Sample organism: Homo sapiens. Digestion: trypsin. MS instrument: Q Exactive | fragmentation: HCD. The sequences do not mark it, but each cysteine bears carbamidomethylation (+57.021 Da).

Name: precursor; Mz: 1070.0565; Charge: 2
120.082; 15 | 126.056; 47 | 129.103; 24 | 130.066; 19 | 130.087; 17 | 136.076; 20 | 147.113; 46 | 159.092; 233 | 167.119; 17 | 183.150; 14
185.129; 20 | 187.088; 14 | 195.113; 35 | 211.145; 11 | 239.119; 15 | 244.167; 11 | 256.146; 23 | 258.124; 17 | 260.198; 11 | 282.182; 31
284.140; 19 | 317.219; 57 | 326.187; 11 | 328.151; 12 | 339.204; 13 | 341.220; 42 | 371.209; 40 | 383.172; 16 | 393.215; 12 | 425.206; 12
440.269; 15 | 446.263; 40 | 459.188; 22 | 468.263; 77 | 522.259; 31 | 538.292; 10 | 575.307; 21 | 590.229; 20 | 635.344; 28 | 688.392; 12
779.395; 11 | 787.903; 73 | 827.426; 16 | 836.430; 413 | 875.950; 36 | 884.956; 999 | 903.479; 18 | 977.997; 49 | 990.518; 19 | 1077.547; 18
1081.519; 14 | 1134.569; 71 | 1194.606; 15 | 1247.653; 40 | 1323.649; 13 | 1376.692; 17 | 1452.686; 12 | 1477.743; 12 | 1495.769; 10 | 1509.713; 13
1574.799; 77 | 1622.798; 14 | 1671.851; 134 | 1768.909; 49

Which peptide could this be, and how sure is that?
{"IAWPPPTELGSSGSALEEGIK": 0.99}

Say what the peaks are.
y18²⁺ = 884.96, y17²⁺ = 836.43, imm. W = 159.09, y17 = 1671.85, b4 = 468.26, y16 = 1574.80, y16²⁺ = 787.90, y12 = 1134.57, y3 = 317.22, y18 = 1768.91, y19²⁺ = 978.00, y1 = 147.11, y13 = 1247.65, y4 = 446.26, b3 = 371.21, y18-H2O²⁺ = 875.95, PP internal = 195.11, PPPTE internal = 522.26, PPPTEL internal = 635.34, y1-H2O = 129.10, WP-CO internal = 256.15, y5 = 575.31, b2 = 185.13, y10 = 990.52, WP internal = 284.14, y11 = 1077.55, y9 = 903.48, b2-H2O = 167.12, y1-NH3 = 130.09, y14 = 1376.69, AW internal = 258.12, y17-H2O²⁺ = 827.43, a4 = 440.27, PPPT internal = 393.22, PPTE internal = 425.21, y15 = 1477.74, y6 = 688.39, PTE internal = 328.15, y2 = 260.20, y16-NH3²⁺ = 779.40, PPTEL internal = 538.29

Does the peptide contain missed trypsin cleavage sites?
Count: 0.

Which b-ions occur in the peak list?
b2, b3 and b4.

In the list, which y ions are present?
y1, y2, y3, y4, y5, y6, y9, y10, y11, y12, y13, y14, y15, y16, y17, y18 and y19.